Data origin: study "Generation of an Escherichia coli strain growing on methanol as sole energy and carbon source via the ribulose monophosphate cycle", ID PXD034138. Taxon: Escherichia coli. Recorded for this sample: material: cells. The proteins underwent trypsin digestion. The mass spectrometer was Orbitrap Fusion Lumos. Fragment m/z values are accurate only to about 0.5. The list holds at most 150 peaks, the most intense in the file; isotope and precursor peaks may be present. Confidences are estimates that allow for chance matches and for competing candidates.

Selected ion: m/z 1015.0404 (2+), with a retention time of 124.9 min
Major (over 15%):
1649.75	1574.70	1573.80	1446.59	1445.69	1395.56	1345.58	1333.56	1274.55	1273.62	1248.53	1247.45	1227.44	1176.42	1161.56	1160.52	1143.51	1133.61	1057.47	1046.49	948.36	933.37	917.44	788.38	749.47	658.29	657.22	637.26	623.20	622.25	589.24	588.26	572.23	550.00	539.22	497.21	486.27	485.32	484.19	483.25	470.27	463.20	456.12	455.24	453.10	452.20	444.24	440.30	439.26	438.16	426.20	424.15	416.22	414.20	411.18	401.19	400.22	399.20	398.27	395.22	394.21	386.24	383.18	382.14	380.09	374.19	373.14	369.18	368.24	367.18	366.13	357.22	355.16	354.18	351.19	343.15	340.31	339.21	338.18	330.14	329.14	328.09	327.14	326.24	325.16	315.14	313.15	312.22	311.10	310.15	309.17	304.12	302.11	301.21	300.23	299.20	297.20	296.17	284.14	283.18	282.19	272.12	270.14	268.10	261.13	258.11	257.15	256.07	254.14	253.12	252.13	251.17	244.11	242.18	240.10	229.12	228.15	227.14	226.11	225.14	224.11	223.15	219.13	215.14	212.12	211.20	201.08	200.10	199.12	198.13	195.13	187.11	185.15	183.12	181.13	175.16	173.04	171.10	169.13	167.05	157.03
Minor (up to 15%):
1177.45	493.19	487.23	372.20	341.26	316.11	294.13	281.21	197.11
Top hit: GALDVGATAINEEMKLAAVR (0.90)
Elemental formula: C86H149N25O29S | Share of listed intensity explained: 16% | Bonds covered: 11 of 19 | Protein: NADP-dependent malic enzyme (maeB, P76558) | Protein's organism: Escherichia coli | Order taken from the database: G1-L3, G6-A7, T8-A9, M14-L16, A17-V19
Identified fragments: 175.16 (y1), 242.18 (b3), 357.22 (b4), 157.03 (y1-18), 1273.62 (y11), 1160.52 (y10), 416.22 (y4), 1573.80 (y15), 917.44 (y8), 788.38 (y7), 1046.49 (y9), 1274.55 (y11 isotope), 399.20 (y4-17), 257.15 (y2-17), 456.12 (b5), 398.27 (y4-18), 1445.69 (y13), 1446.59 (y13 isotope), 438.16 (b5-18)